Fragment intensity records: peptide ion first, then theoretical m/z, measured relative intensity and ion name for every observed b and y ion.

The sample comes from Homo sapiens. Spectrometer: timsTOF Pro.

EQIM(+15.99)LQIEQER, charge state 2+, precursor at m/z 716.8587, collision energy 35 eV
258.108	62 b2
304.162	77 y2
371.193	38 b3
432.220	70 y3
518.228	43 b4
561.263	39 y4
631.312	49 b5
674.347	100 y5
759.371	17 b6
802.405	61 y6
915.489	45 y7
1062.525	27 y8
1129.556	8 b9
1175.609	20 y9

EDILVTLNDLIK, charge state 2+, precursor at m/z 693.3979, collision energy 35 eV
245.077	22 b2
260.197	19 y2
358.161	59 b3
373.281	15 y3
471.245	17 b4
488.308	20 y4
570.313	13 b5
602.351	18 y5
671.361	7 b6
715.435	21 y6
784.445	15 b7
816.483	29 y7
915.551	100 y8
1028.635	15 y9
1141.719	3 y10

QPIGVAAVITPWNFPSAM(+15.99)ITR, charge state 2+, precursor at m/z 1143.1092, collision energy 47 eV
276.167	42 y2
339.203	100 b3
389.251	62 y3
396.224	36 b4
495.293	56 b5
536.286	41 y4
566.330	46 b6
637.367	42 b7
694.355	20 y6
736.435	52 b8
791.408	35 y7
849.519	37 b9
938.476	44 y8
950.567	83 b10
1052.519	35 y9
1335.651	53 y11
1347.742	27 b13
1436.699	79 y12
1549.783	11 y13

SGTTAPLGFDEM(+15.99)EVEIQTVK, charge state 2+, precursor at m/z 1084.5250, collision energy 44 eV
246.181	100 y2
347.156	48 b4
347.229	33 y3
418.193	74 b5
475.287	59 y4
515.246	42 b6
588.372	52 y5
628.330	36 b7
685.352	25 b8
717.414	47 y6
832.420	40 b9
947.447	55 b10
1076.490	45 b11
1221.603	24 y10
1223.525	50 b12
1336.630	35 y11
1540.720	10 y13
1580.678	44 b15